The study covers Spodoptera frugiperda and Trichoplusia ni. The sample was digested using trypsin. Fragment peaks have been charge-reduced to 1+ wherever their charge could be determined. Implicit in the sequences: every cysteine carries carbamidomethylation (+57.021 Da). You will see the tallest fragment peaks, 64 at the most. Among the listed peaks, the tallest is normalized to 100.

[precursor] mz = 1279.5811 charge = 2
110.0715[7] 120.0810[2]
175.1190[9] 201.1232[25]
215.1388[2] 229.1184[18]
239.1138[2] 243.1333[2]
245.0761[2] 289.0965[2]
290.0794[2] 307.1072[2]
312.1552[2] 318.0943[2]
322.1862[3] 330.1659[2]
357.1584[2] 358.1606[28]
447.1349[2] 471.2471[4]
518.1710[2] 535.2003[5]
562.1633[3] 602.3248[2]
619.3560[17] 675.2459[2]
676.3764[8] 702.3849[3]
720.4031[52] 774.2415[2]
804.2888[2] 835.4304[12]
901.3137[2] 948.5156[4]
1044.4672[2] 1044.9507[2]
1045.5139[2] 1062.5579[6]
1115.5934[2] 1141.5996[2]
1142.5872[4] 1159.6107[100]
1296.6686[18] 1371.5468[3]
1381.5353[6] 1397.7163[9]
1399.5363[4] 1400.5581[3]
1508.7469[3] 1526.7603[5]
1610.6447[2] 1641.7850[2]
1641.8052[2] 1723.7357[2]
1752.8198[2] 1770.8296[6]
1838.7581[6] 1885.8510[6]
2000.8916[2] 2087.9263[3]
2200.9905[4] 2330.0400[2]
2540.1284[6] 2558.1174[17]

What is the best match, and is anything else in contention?
DIEISDDEDETHPNIDTPSLFR
Conf.: 99%

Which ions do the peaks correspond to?
1159.61 (y10) | 720.40 (y6) | 358.16 (b3) | 201.12 (a2) | 229.12 (b2) | 1296.67 (y11) | 619.36 (y5) | 835.43 (y7) | 175.12 (y1) | 1397.72 (y12) | 110.07 (imm(H)) | 1062.56 (y9) | 1885.85 (y16) | 1381.54 (b12-H2O) | 1770.83 (y15) | 1838.76 (b16) | 1526.76 (y13) | 1142.59 (y10-NH3) | 948.52 (y8) | 471.25 (b4) | 2200.99 (y19) | 1508.75 (y13-H2O) | 2087.93 (y18) | 322.19 (y2) | 1141.60 (y10-H2O) | 243.13 (internal IE) | 1641.79 (y14) | 215.14 (internal IE-CO) | 2000.89 (y17) | 1752.82 (y15-H2O) | 602.32 (y5-NH3) | 1610.64 (b14) | 318.09 (internal SDD) | 2330.04 (y20) | 447.13 (internal SDDE) | 330.17 (a3) | 239.11 (internal TH) | 245.08 (internal DE) | 1044.47 (y18^2+) | 120.08 (imm(F)) | 1723.74 (b15)